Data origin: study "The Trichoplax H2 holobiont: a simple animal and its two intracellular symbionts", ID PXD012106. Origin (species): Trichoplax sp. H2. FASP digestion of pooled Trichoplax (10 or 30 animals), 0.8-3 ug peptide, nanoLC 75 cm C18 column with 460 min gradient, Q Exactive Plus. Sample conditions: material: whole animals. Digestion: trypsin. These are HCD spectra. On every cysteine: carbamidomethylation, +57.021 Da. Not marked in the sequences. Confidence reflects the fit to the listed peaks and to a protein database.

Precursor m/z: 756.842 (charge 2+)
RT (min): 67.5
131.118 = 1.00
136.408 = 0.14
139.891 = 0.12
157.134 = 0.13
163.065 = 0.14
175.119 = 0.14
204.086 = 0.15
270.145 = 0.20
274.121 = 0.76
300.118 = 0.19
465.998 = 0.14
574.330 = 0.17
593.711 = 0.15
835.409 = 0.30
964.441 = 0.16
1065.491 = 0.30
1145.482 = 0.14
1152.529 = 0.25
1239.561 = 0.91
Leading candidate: LCSSTETCNATIR (firm, 99%)
Chemical formula: C58H101N19O24S2; Calculated mass: 1511.6708 Da; Matched intensity: 55%; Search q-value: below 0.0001; Protein match: Nuclear pore complex protein Nup205 (TRIADDRAFT_22433, B3RT35); Order not shown by the fragments: L1-C2, T7-C8, N9-I12
Peak annotations:
y1 175.119
b2 274.121
y5 574.330
y7 835.409
y8 964.441
y9 1065.491
y10 1152.529
y11 1239.561